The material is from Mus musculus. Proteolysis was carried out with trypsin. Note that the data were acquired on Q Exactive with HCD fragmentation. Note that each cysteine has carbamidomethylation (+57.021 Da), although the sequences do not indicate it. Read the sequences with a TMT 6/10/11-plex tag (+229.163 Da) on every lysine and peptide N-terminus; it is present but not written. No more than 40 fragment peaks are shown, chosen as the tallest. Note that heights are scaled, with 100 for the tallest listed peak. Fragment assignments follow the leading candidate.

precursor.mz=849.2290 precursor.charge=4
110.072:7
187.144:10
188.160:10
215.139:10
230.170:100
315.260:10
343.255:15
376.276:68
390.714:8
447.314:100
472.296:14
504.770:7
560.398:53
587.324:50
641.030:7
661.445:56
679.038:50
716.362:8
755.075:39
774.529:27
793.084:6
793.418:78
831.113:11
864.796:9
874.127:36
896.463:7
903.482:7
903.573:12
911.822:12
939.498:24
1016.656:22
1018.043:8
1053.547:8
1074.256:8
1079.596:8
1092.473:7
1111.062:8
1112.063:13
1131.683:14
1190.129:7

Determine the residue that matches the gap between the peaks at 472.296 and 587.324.
Delta = 115.028; match: aspartate (D) (residue mass 115.027).

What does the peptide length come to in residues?
21 residues in total.

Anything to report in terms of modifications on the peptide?
None to report.

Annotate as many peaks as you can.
{"376.276": "y1 +K", "447.314": "y2 +A", "560.398": "y3 +L", "661.445": "y4 +T", "774.529": "y5 +L", "903.573": "y6 +E", "1016.656": "y7 +L", "1131.683": "y8 +D", "343.255": "b1 +L", "472.296": "b2 +E", "587.324": "b3 +D", "716.362": "b4 +E", "1092.473": "b7 +CSE", "679.038": "b11^3", "755.075": "b13^3 +ID", "793.418": "b14^3 +D", "831.113": "b15^3 +L", "874.127": "b16^3 +E", "911.822": "b17^3 +L", "315.260": "a1", "187.144": "internal LT-CO", "215.139": "internal LT", "230.170": "whole tag"}

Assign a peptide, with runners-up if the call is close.
LEDECSELKKDIDDLELTLAK
Match confidence: confident

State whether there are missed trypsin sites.
2 missed, following K9 and K10.

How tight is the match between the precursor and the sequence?
The error is +2.9 ppm, given a calculated m/z of 849.2266.

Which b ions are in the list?
b1, b2, b3, b4, b7, b11, b13, b14, b15, b16 and b17.

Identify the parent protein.
Myosin-2 (Myh2, G3UW82), residues 950 to 970 (other genes whose proteins hold it: 5).